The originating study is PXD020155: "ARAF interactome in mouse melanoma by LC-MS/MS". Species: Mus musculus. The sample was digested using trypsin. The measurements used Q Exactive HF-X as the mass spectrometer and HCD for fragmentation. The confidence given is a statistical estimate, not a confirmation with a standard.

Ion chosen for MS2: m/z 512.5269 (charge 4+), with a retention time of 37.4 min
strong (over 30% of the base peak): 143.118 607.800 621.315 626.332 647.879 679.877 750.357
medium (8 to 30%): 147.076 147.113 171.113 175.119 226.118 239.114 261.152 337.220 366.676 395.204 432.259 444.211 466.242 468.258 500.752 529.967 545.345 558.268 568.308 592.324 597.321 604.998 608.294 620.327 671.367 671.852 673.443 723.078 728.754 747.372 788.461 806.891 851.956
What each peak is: 175.119 = y1; 432.259 = y3; 545.345 = y4; 673.443 = y5; 337.220 = y5(2+); 788.461 = y6; 679.877 = y11(2+); 529.967 = y13(3+); 851.956 = y14(2+); 568.308 = y14(3+); 597.321 = y15(3+); 626.332 = y16(3+); 171.113 = b2; 647.879 = y11-CH4SO(2+); 671.367 = y11-NH3(2+); 621.315 = b12-H2O(2+); 143.118 = a2
Possible sequences:
- GLSSDTKPM(+15.99)VNLDKLKER, probability 99%
Molecular formula: C86H151N25O30S; Monoisotopic mass: 2046.0779 Da; Explained intensity: 56%; Cleavages seen: 10 of 17; From protein: SAP domain-containing ribonucleoprotein (Sarnp, Q9D1J3); Position in protein: 136-153; Measured neutral mass: 2046.078 Da